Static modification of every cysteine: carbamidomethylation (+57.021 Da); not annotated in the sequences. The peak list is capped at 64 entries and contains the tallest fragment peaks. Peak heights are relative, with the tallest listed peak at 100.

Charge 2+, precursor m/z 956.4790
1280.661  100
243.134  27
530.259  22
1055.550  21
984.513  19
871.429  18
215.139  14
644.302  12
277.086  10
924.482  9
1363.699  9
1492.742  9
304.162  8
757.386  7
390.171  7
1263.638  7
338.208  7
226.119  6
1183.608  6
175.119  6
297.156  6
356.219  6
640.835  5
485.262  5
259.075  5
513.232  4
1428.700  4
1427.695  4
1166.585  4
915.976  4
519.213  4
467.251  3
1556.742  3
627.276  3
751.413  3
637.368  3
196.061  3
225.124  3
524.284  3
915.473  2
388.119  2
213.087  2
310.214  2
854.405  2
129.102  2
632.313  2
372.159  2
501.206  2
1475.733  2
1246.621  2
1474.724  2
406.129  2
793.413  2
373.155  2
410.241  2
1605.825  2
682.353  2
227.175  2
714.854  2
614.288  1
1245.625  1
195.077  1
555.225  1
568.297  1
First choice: ELIEM[+15.9949]PQALNLNPEER (very strong, 99%)
PTMs: oxidation on M5
Molecular formula: C81H134N22O29S
Calculated monoisotopic mass: 1910.9408 Da
Intensity explained: 90%
Bonds covered: 13 of 15
Precursor neutral mass: 1910.943 Da
Order not fixed by the main ion series: E1-L2, P13-E14
Identified fragments:
1280.661 → y11
243.134 → b2
530.259 → y4
1055.550 → y9
984.513 → y8
871.429 → y7
215.139 → a2
644.302 → y5
277.086 → internal EM[+15.9949]
924.482 → precursor-CH4SO++
1363.699 → y12-CH4SO
1492.742 → y13-CH4SO
304.162 → y2
757.386 → y6
390.171 → internal IEM[+15.9949]
1263.638 → y11-NH3
338.208 → b3-H2O
226.119 → internal PQ
1183.608 → y10
175.119 → y1
297.156 → internal PQA
356.219 → b3
640.835 → y11++
485.262 → b4
259.075 → internal EM[+15.9949]-H2O
513.232 → y4-NH3
1428.700 → y12 iso1
1427.695 → y12
1166.585 → y10-NH3
467.251 → b4-H2O
1556.742 → y13
627.276 → y5-NH3
637.368 → internal PQALNL
225.124 → b2-H2O
524.284 → internal PQALN
854.405 → y7-NH3
372.159 → internal IEM[+15.9949]-H2O
793.413 → b7-CH4SO
373.155 → internal M[+15.9949]PQ
410.241 → internal PQAL
1605.825 → y14-CH4SO
227.175 → internal LI
614.288 → b5-H2O
568.297 → b5-CH4SO

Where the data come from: Organism of origin: Borreliella burgdorferi.